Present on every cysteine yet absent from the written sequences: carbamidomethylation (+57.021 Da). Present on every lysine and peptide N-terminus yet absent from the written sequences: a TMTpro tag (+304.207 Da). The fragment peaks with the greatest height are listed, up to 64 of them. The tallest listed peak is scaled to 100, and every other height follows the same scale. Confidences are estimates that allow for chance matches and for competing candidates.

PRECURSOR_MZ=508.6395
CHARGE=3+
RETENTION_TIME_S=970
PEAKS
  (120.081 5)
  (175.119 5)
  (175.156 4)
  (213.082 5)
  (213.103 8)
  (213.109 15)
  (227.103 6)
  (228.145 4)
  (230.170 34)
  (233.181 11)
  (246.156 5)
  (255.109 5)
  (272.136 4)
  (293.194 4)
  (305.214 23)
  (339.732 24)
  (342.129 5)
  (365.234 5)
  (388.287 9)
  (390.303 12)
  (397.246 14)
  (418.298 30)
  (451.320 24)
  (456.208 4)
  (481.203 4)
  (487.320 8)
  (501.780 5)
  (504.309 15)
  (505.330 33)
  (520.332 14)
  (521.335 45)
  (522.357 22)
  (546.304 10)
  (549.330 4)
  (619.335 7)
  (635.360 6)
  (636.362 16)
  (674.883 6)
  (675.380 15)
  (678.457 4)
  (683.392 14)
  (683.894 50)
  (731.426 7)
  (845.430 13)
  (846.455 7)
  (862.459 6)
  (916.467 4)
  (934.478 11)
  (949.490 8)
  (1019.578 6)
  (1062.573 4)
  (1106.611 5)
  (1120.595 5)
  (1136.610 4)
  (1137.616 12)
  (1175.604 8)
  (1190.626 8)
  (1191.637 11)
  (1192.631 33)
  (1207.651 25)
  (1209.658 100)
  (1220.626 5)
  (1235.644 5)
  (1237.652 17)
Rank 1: LSPEDRAK
Chance of being right: 99%
Precursor error: +0.2 ppm
Organism: Rattus norvegicus
Ion assignments: 451.320 = y1, 522.357 = y2, 678.457 = y3, 339.732 = y3²⁺, 397.246 = y4²⁺, 1019.578 = y6, 1106.611 = y7, 418.298 = b1, 505.330 = b2, 731.426 = b4, 846.455 = b5, 501.780 = b6²⁺, 487.320 = b2-H2O, 390.303 = a1, 342.129 = int(PED), 305.214 = whole tag

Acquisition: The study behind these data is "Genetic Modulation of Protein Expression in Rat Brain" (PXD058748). The sample comes from Rattus norvegicus. Sample conditions: material: whole brain. The digest was prepared with trypsin. These are HCD spectra acquired on Orbitrap Fusion.